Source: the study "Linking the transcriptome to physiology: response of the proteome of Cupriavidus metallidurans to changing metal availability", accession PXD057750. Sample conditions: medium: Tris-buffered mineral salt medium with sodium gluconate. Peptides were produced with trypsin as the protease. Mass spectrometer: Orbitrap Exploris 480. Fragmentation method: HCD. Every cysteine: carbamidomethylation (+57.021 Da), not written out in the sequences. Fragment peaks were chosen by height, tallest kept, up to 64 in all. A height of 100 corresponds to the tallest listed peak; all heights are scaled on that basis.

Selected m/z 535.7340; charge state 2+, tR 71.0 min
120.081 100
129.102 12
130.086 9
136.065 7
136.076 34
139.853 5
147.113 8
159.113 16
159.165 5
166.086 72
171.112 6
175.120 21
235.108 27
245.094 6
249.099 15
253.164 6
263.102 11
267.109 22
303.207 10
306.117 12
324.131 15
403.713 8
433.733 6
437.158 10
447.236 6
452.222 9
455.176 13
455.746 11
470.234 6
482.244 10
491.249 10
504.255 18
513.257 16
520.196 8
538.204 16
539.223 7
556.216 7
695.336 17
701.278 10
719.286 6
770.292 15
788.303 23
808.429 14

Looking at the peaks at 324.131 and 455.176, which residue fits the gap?
Subtraction gives 131.045, which matches the residue mass of methionine (M) (131.040).

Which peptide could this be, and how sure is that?
1) EHGMTYSVF: almost certain, 99%

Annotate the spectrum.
[(120.081, "immonium F"), (136.076, "immonium Y"), (166.086, "y1"), (249.099, "b2-H2O"), (267.109, "b2"), (306.117, "b3-H2O"), (324.131, "b3"), (437.158, "b4-H2O"), (455.176, "b4"), (538.204, "b5-H2O"), (556.216, "b5"), (701.278, "b6-H2O"), (719.286, "b6"), (788.303, "b7-H2O")]

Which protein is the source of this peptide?
Large ribosomal subunit protein bL20 (rplT, Q1LP77), residues 71 to 79.